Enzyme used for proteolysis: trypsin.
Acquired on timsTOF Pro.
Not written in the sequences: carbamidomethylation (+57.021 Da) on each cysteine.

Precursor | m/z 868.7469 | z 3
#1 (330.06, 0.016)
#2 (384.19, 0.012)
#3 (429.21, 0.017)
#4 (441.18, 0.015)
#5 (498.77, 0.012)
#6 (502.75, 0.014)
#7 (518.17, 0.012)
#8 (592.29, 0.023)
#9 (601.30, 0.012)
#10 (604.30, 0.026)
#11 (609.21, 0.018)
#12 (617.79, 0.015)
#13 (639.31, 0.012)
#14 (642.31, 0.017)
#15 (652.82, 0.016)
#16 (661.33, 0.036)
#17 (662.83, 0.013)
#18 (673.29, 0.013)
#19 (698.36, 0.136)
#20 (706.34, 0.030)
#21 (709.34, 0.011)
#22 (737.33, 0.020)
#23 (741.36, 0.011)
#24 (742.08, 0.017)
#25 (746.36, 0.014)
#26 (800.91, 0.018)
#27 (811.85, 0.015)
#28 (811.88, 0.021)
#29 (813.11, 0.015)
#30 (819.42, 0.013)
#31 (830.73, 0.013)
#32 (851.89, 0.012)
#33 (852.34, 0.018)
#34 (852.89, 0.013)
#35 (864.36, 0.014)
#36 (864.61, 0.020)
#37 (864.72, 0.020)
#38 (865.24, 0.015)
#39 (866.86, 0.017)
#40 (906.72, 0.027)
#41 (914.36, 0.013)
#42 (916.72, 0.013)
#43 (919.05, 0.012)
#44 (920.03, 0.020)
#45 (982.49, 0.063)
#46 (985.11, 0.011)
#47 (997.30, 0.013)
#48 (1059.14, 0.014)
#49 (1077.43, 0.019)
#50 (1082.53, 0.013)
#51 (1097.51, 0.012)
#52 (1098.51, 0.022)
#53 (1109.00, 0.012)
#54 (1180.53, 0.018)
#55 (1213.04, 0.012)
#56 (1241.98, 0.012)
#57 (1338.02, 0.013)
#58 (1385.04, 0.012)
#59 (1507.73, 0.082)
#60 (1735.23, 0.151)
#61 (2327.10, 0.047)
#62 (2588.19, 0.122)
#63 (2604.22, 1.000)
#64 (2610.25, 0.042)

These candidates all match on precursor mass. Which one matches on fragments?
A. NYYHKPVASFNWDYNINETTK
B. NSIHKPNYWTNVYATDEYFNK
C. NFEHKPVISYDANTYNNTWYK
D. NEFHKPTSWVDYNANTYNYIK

(A)
Matched b and y ions stand at 14 for A, 0 for B, 0 for C and 0 for D.

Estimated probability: 99%
Peak assignments:
441.18: b(3)
592.29: y(5)
604.30: b(10)^2+
642.31: y(10)^2+
652.82: b(11)-NH3^2+
661.33: b(11)^2+
706.34: b(5)
811.88: b(13)^2+
819.42: y(7)
830.73: y(20)^3+
851.89: y(14)^2+
982.49: y(8)
1082.53: y(18)^2+
1097.51: y(9)
1507.73: b(12)
2327.10: y(19)
2604.22: prec